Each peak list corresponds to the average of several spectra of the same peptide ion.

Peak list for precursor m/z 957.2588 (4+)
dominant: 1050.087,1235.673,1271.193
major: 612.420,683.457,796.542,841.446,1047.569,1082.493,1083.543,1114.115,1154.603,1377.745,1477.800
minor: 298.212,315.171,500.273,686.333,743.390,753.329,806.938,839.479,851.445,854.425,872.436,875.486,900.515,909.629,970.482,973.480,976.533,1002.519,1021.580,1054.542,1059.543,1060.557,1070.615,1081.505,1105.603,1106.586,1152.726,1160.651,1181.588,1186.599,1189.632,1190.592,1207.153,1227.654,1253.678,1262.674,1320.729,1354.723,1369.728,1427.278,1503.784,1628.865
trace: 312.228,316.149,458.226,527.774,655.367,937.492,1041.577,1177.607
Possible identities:
  IALSDADSVTVNVAGWQGEISREQFNELIAPLVKR (99%)
Modifications: none
Chemical formula: C169H273N47O54
Calculated mass: 3825.0061 Da
Intensity explained: 56%
Cleavages seen: 19 of 34
Source protein: Chaperone protein HscA (hscA, P0A6Z1)
Protein's organism: Escherichia coli
Order not shown by the fragments: I1-L3, S4-D5, A6-D7, S8-V9, E19-I20, S21-F25, N26-E27, P31-R35
Peak assignments: {"y22(2+)": 1271.193, "y21(2+)": 1235.673, "y18(2+)": 1050.087, "y24(2+)": 1377.745, "y19(2+)": 1114.115, "y6": 683.457, "y7": 796.542, "y5": 612.420, "y28(3+)": 1047.569, "y26(2+)": 1477.800, "y20(2+)": 1207.153, "y23(2+)": 1320.729, "y8": 909.629, "y19-NH3(2+)": 1105.603, "y15(2+)": 900.515, "y25(2+)": 1427.278, "b3": 298.212, "b12": 1186.599, "b9": 872.436, "y17(2+)": 1021.580, "y22-NH3(2+)": 1262.674, "internal-TVN": 315.171, "b9-H2O": 854.425, "y10": 1152.726, "b7": 686.333, "b10": 973.480, "b11-H2O": 1054.542, "b5": 500.273, "y18-NH3(2+)": 1041.577, "internal-LSD": 316.149}

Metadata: The analysed material came from Escherichia coli. Fragmentation | HCD.